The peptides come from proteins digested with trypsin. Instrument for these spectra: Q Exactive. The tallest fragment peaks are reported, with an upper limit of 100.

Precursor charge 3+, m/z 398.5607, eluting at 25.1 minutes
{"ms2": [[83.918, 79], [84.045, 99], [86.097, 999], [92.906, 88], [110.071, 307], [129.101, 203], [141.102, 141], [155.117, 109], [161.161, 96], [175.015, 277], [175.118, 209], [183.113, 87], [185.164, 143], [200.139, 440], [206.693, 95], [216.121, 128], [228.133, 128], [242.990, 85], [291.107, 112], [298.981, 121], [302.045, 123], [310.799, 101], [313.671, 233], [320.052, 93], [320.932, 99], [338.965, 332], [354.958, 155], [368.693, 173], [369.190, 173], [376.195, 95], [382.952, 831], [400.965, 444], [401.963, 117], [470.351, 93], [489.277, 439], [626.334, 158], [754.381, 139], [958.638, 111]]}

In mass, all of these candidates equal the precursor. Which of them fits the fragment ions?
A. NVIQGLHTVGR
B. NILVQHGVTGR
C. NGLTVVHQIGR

NILVQHGVTGR, listed as B. Ion types: b and y; matched: 1 for A, 5 for B and 1 for C.

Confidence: almost certain, 99%
Identified fragments: y1 = 175.118, y5 = 489.277, y6 = 626.334, y6^2 = 313.671, b2 = 228.133, y7-H2O^2 = 368.693, y7-NH3^2 = 369.190, a2 = 200.139, immonium Q-NH3 = 84.045, immonium L/I = 86.097, immonium H = 110.071